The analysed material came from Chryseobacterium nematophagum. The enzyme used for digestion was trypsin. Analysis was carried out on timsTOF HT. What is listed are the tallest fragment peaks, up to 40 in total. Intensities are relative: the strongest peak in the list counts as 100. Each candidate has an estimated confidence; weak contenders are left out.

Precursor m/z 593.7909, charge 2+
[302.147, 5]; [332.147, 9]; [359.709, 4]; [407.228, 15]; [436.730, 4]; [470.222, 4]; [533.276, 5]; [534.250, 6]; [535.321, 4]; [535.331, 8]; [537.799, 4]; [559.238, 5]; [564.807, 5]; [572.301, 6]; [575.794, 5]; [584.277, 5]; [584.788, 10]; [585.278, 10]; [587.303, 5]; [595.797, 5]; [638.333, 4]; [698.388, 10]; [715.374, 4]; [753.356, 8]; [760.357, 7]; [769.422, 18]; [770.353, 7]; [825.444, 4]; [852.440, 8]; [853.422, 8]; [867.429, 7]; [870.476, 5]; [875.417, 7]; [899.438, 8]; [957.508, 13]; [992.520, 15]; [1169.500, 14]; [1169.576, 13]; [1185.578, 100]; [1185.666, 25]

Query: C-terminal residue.
Residue: lysine (K).

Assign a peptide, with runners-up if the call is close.
1. DNSTAYKPYK | 0.99

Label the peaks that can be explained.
[(769.422, "y6"), (407.228, "y3"), (957.508, "y8"), (584.788, "precursor-H2O^2"), (585.278, "precursor-NH3^2"), (698.388, "y5"), (870.476, "y7"), (535.321, "y4")]